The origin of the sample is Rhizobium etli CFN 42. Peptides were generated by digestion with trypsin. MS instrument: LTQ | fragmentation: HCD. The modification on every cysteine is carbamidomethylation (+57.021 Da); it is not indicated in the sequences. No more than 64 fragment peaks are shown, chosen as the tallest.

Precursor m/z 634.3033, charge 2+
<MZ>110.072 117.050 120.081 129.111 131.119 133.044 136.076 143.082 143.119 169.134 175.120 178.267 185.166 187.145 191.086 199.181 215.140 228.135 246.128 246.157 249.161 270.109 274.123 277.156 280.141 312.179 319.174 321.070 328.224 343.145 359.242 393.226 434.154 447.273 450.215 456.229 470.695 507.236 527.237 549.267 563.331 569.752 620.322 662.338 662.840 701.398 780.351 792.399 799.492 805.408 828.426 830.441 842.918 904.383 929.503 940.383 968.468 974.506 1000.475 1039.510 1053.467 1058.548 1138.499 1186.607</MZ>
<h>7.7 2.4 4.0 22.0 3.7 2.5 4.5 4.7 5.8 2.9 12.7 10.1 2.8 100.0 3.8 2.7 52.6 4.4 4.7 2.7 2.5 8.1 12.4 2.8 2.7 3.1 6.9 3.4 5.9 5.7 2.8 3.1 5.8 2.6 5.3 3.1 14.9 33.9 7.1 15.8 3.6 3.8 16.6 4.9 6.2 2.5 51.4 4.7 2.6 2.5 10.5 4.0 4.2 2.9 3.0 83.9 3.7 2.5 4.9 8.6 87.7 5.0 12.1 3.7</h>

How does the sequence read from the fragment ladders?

In neutral form, the 2+ precursor at m/z 634.3033 has a mass of 1266.592 Da.

y-ion series, C-terminus onward, starting at 19.018 (water plus a proton):
y1 175.120: +156.102 = R
y3 319.174: +144.054 = a mass that would fit G + S
y4 450.215: +131.041 = M
y5 507.236: +57.021 = G
y6 620.322: +113.086 = L/I
y7 780.351: +160.029 = C(+57.02)
y8 940.383: +160.032 = C(+57.02)
y9 1053.467: +113.084 = L/I
Going from the last y ion to the whole peptide (MH+): 214.13 = a mass that would fit L/I + T

The b series goes from the N-terminus, and its starting value is a proton (1.007):
b2 215.140: +214.133 = a mass that would fit L/I + T
b3 328.224: +113.084 = L/I

Combined: [214.133 Da]LCCLGM[144.054 Da]R. These steps give only the mass of each gap. Mass does not tell L from I, so L stands for either.

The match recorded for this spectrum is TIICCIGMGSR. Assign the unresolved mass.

214.133: TI, 214.132 by calculation
144.054: GS, 144.053 by calculation
Calculated mass 1266.588 Da; observed 1266.592 Da.

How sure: 99%
Interpreted peaks:
Imm-C(cam): 133.044
y1: 175.120
a2: 187.145
b2: 215.140
IC-CO internal: 246.128
IC internal: 274.123
y3: 319.174
CC internal: 321.070
b3: 328.224
ICC internal: 434.154
y4: 450.215
y8++: 470.695
y5: 507.236
y9++: 527.237
y6: 620.322
y7: 780.351
y8: 940.383
y9: 1053.467